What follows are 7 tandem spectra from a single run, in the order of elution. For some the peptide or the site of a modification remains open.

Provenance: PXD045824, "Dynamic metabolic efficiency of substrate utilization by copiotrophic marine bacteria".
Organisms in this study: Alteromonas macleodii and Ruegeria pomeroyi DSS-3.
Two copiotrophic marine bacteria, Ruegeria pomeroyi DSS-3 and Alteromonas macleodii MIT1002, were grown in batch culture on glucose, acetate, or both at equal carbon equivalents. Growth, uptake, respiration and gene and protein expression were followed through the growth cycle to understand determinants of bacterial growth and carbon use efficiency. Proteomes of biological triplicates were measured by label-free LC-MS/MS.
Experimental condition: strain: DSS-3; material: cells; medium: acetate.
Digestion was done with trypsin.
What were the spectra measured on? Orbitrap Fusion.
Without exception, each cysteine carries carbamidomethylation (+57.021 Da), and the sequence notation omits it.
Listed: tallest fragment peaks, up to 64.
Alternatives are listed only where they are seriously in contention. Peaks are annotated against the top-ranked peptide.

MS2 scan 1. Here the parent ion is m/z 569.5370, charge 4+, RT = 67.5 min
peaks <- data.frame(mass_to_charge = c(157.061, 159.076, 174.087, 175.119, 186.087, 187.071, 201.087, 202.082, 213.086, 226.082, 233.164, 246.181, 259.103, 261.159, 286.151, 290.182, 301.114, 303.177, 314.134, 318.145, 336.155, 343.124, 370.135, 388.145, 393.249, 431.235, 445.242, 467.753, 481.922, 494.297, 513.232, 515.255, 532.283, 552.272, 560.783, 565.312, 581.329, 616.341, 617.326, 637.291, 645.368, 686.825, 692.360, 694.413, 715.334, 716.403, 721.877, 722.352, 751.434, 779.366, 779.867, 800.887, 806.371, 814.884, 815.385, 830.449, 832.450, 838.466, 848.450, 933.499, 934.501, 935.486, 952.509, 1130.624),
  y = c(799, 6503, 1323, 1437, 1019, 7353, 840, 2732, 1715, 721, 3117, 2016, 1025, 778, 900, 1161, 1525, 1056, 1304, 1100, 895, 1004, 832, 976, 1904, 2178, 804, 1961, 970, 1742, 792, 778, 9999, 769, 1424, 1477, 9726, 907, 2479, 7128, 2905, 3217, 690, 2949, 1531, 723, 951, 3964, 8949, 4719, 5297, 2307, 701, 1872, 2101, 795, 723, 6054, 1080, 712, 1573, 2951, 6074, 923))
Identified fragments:
y1 175.119
y2-NH3 286.151
GGDA internal 301.114
y2 303.177
y3 431.235
b10(2+) 515.255
y4 532.283
b12(2+) 637.291
y5 645.368
b13(2+) 686.825
b7 715.334
y6 716.403
b15(2+) 779.366
b15(2+)+i 779.867
b16-NH3(2+) 806.371
b16(2+) 814.884
b16(2+)+i 815.385
y7 830.449
Best candidate: TRDLGGDASREDVANALTQQR with an M+2 precursor
Estimated probability: 99%

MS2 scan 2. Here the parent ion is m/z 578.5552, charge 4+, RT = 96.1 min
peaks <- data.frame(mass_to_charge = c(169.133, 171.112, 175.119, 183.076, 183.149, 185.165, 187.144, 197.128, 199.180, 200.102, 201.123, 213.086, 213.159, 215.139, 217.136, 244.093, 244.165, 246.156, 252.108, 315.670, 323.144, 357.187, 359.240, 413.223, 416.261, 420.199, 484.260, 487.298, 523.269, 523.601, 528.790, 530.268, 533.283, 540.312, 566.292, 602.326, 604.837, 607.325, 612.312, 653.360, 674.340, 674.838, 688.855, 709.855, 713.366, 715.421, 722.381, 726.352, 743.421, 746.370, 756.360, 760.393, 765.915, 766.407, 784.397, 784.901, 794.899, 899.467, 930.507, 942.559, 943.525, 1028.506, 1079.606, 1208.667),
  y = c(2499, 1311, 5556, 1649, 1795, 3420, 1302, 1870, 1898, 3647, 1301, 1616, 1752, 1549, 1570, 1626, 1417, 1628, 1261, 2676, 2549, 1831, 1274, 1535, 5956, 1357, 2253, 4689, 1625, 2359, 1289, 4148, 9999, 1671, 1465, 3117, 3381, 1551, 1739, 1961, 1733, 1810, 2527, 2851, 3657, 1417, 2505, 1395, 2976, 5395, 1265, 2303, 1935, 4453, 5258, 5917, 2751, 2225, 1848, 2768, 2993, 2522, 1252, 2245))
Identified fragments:
y1 175.119
b3 252.108
b7(2+) 315.670
b4 323.144
y6(2+) 357.187
y3 413.223
b5 420.199
y4 484.260
y14(3+) 523.269
y14(3+)+i 523.601
b6 533.283
y5 612.312
y6 713.366
a8 715.421
b8 743.421
y14(2+) 784.397
y14(2+)+i 784.901
y8 899.467
y9 1028.506
Best candidate: GHGAPLPIPPMTIESVTQAHTR with an M+1 precursor
Estimated probability: 99%

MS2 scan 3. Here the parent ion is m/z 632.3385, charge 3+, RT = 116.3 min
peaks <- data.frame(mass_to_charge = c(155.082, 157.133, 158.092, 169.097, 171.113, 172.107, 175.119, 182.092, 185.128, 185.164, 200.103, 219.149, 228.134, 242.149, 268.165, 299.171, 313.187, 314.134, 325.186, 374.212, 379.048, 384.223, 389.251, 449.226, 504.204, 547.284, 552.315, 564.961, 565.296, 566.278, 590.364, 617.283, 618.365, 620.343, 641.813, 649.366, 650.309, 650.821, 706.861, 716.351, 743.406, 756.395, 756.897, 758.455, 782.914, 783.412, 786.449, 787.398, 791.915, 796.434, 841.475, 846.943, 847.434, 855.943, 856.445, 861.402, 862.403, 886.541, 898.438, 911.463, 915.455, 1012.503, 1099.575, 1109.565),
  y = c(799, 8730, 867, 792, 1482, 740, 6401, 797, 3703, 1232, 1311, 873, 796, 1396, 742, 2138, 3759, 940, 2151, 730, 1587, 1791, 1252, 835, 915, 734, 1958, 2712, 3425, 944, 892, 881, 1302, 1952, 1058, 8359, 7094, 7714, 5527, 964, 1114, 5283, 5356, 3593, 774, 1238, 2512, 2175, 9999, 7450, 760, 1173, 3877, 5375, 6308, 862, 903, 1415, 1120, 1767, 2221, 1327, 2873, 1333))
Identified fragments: none
Best candidate: unassigned

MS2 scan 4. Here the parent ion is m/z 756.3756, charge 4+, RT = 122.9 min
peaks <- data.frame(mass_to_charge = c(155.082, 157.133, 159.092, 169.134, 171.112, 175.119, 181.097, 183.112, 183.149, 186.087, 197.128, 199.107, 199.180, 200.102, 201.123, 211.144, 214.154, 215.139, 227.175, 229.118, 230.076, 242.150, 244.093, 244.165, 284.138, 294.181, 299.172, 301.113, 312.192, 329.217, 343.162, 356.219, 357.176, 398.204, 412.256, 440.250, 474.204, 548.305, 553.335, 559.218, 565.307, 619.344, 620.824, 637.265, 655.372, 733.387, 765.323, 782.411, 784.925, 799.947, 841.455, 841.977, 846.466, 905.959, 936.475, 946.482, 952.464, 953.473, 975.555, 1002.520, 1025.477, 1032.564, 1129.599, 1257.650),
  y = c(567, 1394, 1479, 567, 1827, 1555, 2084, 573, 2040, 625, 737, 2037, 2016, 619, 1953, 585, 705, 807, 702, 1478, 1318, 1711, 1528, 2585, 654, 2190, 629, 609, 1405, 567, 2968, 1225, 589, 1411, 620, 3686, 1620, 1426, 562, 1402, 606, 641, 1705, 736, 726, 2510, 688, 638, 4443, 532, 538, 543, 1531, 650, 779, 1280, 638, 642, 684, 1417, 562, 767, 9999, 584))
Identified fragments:
W immonium 159.092
PT-CO internal 171.112
PT-H2O internal 181.097
LP-CO internal 183.149
NA internal 186.087
TL-H2O internal 197.128
PT internal 199.107
AQ internal 200.102
a2 201.123
LP internal 211.144
QL-CO internal 214.154
TL internal 215.139
b2 229.118
DN internal 230.076
QL internal 242.150
PW internal 284.138
LPT-H2O internal 294.181
INA internal 299.172
DNA internal 301.113
LPT internal 312.192
b3 343.162
QLPT internal 440.250
b4 474.204
y5 548.305
y10(2+) 565.307
y6 619.344
y11-NH3(2+) 620.824
b5 637.265
y7 733.387
b6 765.323
y14(2+) 784.925
y15(2+) 841.455
y8 846.466
y9 1032.564
y10 1129.599
y11 1257.650
Best candidate: LDNMYQFDNAQLPTLQPWINASEGKK with an M+1 precursor
Estimated probability: 95%

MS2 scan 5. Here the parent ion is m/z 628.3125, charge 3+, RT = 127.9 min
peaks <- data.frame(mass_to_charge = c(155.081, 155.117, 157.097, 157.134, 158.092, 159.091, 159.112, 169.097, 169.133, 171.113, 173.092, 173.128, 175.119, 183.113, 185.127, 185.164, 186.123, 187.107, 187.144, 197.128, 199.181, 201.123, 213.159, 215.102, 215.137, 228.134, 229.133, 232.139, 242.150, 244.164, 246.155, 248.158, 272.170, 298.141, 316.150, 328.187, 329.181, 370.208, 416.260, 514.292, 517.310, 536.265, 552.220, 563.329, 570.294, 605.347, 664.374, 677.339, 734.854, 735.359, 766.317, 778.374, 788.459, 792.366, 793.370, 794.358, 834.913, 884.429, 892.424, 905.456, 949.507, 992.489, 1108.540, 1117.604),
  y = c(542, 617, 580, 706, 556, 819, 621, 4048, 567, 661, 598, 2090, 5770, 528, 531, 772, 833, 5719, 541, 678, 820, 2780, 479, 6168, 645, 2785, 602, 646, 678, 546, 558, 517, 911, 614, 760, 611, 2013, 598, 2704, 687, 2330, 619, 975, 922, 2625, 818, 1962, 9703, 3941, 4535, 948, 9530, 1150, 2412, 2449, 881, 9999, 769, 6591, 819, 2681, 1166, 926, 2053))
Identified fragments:
IA-CO internal 157.134
y1-NH3 158.092
GI internal 171.113
LS-CO internal 173.128
y1 175.119
LS-H2O internal 183.113
IA internal 185.127
VL-CO internal 185.164
a2 187.107
LS internal 201.123
VL internal 213.159
b2 215.102
y2-NH3 229.133
GIA internal 242.150
y2 246.155
DLS-H2O internal 298.141
DLS internal 316.150
b3 328.187
y4 416.260
y5 517.310
y6 677.339
y13(2+) 734.854
y13(2+)+i 735.359
b7 766.317
y14(2+) 778.374
y7 792.366
y7+i 793.370
y15(2+) 834.913
y16(2+) 892.424
y8 905.456
y10 1117.604
Best candidate: VDLSDVDVLLDCTGIAR plus a sodium ion in place of a proton (+21.982 Da), site not determined
Estimated probability: 90%

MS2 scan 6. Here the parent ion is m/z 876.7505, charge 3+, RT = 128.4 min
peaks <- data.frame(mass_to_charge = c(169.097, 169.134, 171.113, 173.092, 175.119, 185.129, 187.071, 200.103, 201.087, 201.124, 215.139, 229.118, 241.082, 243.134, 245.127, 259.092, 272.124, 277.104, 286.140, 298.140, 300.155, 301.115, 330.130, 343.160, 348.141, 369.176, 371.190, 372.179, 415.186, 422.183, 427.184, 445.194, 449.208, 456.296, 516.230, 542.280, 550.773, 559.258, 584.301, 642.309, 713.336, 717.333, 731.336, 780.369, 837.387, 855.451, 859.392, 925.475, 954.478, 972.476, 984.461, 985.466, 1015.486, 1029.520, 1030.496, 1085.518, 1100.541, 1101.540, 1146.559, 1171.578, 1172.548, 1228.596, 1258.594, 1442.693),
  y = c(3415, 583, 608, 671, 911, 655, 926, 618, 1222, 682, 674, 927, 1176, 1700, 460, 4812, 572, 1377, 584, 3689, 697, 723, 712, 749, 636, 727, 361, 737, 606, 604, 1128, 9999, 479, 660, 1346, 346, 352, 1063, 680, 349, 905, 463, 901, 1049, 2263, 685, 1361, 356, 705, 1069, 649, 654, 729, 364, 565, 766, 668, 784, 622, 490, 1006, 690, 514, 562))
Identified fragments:
AP internal 169.097
LG internal 171.113
TA internal 173.092
AL internal 185.129
GE internal 187.071
AQ internal 200.103
EA internal 201.087
LD-CO internal 201.124
EL-CO internal 215.139
LD internal 229.118
EL internal 243.134
y2-H2O 259.092
GVD internal 272.124
y2 277.104
LDG internal 286.140
EAP internal 298.140
ALD internal 300.155
y3-H2O 330.130
AGVD internal 343.160
y3 348.141
EAPA internal 369.176
b4 371.190
ELE internal 372.179
DLGE internal 415.186
y4-H2O 427.184
y4 445.194
y5 516.230
b6 559.258
b8-H2O 713.336
b8 731.336
b9 859.392
b10-H2O 954.478
b10 972.476
b11 1029.520
b12 1100.541
b12+i 1101.540
b13 1171.578
b14 1228.596
b16 1442.693
Best candidate: AALDGMTAQLGAAGVDLGELEEAPAEE
Estimated probability: 99%

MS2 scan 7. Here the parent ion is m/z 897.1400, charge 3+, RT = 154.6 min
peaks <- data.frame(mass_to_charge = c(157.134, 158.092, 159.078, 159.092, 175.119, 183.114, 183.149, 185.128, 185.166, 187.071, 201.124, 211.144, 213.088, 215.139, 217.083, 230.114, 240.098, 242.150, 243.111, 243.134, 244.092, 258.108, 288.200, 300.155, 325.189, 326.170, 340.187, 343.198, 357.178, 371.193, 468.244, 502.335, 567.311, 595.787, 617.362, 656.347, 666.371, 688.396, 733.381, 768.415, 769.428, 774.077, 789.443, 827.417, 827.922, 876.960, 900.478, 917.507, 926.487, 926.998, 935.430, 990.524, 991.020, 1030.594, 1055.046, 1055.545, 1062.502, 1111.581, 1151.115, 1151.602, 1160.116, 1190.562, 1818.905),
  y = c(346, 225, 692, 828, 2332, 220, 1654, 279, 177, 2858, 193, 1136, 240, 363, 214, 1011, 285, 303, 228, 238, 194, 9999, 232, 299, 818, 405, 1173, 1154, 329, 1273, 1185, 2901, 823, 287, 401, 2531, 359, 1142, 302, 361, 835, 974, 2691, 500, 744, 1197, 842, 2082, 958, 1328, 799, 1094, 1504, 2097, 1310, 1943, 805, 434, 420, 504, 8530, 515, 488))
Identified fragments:
AL-CO internal 157.134
y1-NH3 158.092
a2 159.078
y1 175.119
VT-H2O internal 183.114
LP-CO internal 183.149
AL internal 185.128
b2 187.071
VT internal 201.124
LP internal 211.144
TL internal 215.139
DT internal 217.083
a3 230.114
b3-H2O 240.098
LQ internal 242.150
LE internal 243.134
b3 258.108
y2 288.200
DAL internal 300.155
PLE internal 340.187
a4 343.198
EQV internal 357.178
b4 371.193
b5 468.244
y4 502.335
PLEQV internal 567.311
y5 617.362
y6 688.396
y13(2+) 733.381
y7 789.443
y15(2+) 827.417
y15(2+)+i 827.922
y16(2+) 876.960
y8-NH3 900.478
y8 917.507
y17(2+) 926.487
y18(2+) 990.524
y18(2+)+i 991.020
y9 1030.594
y19(2+) 1055.046
y19(2+)+i 1055.545
y20(2+) 1111.581
y21-H2O(2+) 1151.115
y21-NH3(2+) 1151.602
y21(2+) 1160.116
Best candidate: ADALPLEQVVTSADQVLQTADTLLR with a sodium ion in place of a proton (+21.982 Da) (unlocalised)
Estimated probability: 90%